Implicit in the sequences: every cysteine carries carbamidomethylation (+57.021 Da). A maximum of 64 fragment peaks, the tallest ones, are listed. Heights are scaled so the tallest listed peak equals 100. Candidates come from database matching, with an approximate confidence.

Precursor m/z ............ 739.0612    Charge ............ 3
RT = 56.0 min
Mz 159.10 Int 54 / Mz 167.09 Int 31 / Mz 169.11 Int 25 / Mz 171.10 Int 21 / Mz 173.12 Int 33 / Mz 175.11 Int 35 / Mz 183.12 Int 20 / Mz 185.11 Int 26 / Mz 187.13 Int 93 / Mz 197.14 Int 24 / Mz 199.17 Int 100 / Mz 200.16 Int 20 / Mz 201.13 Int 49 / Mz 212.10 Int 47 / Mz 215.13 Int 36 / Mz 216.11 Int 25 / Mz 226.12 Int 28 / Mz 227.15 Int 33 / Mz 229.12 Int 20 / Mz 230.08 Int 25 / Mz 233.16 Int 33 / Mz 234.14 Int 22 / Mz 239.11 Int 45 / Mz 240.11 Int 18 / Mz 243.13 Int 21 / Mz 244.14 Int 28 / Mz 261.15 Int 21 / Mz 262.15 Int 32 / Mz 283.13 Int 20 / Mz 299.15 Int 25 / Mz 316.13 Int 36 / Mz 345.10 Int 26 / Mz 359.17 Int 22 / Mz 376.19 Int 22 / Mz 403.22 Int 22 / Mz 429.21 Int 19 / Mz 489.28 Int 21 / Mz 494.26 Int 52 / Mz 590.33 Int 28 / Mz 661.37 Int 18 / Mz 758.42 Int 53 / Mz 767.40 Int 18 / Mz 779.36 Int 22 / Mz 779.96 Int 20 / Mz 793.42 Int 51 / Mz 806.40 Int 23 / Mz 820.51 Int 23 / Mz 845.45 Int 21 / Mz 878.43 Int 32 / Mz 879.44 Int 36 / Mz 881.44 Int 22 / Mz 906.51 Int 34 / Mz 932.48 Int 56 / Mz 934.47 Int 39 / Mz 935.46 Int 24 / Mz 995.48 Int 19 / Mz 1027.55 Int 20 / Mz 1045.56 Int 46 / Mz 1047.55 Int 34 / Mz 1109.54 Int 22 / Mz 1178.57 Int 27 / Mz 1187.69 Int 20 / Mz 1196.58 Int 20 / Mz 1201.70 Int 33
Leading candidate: LSSS(+27.99)IVHEIDSILGNKPYSK
Certainty: speculative, 10%
Lower-ranked matches: LSS(+27.99)SIVHEIDSILGNKPYSK - speculative, 10%; LS(+27.99)SSIVHEIDSILGNKPYSK - speculative, 10%; something else - fair, 70%
The site of the modification is ambiguous.
Neutral mass: 2214.162 Da
Peak labels (top candidate):
- 201.13: b2
- 234.14: y2
- 494.26: y4
- 793.42: y7
- 881.44: b8
- 906.51: y8
- 1109.54: b10
- 1178.57: b11-H2O
- 1196.58: b11

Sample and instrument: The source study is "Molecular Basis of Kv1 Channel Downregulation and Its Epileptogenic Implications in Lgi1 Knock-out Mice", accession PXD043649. The sample was taken from Mus musculus. The study asks why Kv1 potassium channels are downregulated in Lgi1 knock-out mice, a model of autosomal dominant lateral temporal lobe epilepsy. Kv1.2 complexes were immunoprecipitated from brains or hippocampi of wild type and Lgi1 knock-out juvenile mice in triplicate and analysed by mass spectrometry to compare the Kv1 interactome. Conditions of this sample: extract: anti-Kv1.2 immunoprecipitate (CHAPS-solubilised). The peptides come from proteins digested with trypsin. Spectrometer: Q Exactive.